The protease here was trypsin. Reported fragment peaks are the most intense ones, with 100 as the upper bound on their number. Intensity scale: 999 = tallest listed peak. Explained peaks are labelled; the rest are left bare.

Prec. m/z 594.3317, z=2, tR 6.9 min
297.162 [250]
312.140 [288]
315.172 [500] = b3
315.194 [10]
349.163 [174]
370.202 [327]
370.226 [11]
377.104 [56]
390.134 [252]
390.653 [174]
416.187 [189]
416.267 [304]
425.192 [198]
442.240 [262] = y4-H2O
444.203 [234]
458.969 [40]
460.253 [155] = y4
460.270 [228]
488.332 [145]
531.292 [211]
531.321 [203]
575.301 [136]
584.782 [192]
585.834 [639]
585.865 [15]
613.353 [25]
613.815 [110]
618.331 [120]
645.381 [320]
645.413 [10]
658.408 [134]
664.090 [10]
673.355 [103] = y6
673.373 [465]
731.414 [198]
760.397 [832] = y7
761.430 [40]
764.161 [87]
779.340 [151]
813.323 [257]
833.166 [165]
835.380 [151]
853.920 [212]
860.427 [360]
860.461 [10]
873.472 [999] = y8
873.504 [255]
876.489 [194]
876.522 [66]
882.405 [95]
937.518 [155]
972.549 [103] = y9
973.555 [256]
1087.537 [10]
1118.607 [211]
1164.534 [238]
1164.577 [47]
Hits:
* NTVISVNPSTR	confident, 98%
Modified residues: none; Calculated mass: 1186.6306 Da; Precursor mass error: +15.4 ppm; Matched intensity: 25%; Bond coverage: 5 of 10; Precursor neutral mass: 1186.649 Da; Order not fixed by the main ion series: N1-T2, V6-N7, P8-R11